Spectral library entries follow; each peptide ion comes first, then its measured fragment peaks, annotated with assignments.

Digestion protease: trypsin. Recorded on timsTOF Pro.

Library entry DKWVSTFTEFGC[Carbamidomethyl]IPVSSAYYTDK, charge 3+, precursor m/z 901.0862
(430.201,1) b3,
(517.243,2) y9^2,
(526.250,2) y4,
(529.274,6) b4,
(569.281,1),
(576.779,1),
(595.219,1),
(617.306,1),
(649.813,1) b11^2,
(657.818,3),
(684.313,3),
(684.816,3),
(689.318,3) y5,
(704.320,2),
(706.818,1),
(708.311,2),
(712.304,4),
(714.315,1),
(717.355,2) b6,
(752.355,2),
(759.324,2),
(760.352,2) y6,
(763.857,1),
(785.349,1),
(785.854,3),
(804.373,2) y14^2,
(817.372,1),
(839.352,2),
(841.392,1),
(847.382,3) y7,
(864.424,2) b7,
(868.406,2),
(934.409,14) y8,
(965.466,1) b8,
(993.456,2),
(1033.481,2) y9,
(1034.484,3) y18-18^2,
(1087.499,2),
(1088.996,3),
(1094.502,6) b9,
(1102.482,1),
(1111.521,1),
(1130.534,100) y10,
(1243.614,7) y11,
(1300.599,1),
(1314.624,6),
(1368.636,2),
(1412.720,2),
(1430.636,7) a12,
(1440.611,3) b12-18,
(1452.719,3),
(1458.626,8) b12,
(1460.627,3),
(1480.709,3),
(1517.633,2),
(1543.725,6) a13,
(1571.709,11) b13,
(1801.830,3),
(2219.035,1),
(2439.266,3),
(2682.190,2),
(2700.281,5),
(2703.398,7),
(2705.305,3)
Reliability: 0.99